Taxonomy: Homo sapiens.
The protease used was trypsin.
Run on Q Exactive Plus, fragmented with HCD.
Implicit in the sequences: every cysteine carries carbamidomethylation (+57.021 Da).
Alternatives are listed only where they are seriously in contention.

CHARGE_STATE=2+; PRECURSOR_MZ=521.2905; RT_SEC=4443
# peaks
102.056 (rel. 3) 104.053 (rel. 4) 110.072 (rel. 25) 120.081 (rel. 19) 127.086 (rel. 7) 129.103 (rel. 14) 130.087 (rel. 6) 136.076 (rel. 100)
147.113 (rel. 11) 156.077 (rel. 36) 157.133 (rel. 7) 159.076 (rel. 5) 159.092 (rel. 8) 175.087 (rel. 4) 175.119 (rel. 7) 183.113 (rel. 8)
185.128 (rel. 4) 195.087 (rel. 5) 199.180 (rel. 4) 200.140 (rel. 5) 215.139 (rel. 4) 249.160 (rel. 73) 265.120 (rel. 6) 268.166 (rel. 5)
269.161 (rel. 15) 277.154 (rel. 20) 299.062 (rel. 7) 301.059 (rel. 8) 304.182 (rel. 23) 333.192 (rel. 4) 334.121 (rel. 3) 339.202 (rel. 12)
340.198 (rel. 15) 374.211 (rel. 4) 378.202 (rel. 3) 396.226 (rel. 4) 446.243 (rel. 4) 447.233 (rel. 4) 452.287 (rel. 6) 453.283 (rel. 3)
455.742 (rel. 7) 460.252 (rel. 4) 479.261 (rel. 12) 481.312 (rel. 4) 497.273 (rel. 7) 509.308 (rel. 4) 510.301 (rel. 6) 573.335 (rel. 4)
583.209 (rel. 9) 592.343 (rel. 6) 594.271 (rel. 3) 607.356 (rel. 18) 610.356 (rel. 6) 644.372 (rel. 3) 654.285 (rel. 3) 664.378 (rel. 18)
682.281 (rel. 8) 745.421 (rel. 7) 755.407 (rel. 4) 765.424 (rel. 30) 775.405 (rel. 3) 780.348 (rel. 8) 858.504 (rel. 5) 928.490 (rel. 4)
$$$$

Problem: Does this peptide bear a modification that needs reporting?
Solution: None.

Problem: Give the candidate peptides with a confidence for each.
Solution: LYTGPGLAIH - very high

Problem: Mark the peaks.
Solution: 110.072 = immonium H, 136.076 = immonium Y, 156.077 = y1, 157.133 = internal LA-CO, 159.076 = internal TG, 185.128 = internal LA, 249.160 = a2, 265.120 = internal YT, 268.166 = internal PGL, 269.161 = y2, 277.154 = b2, 304.182 = y6++, 339.202 = internal PGLA, 340.198 = y3, 374.211 = y8-H2O++, 378.202 = b3, 452.287 = internal PGLAI, 453.283 = y4, 455.742 = y9-H2O++, 510.301 = y5, 607.356 = y6, 664.378 = y7, 755.407 = b8-H2O, 765.424 = y8, 928.490 = y9

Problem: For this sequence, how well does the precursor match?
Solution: Referenced to the computed m/z of 521.2900, the error is +0.9 ppm.

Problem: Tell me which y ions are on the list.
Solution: y1, y2, y3, y4, y5, y6, y7, y8 and y9.

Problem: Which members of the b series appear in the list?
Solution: b2 and b3.

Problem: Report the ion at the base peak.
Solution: m/z 136.076: immonium Y, the immonium ion of tyrosine.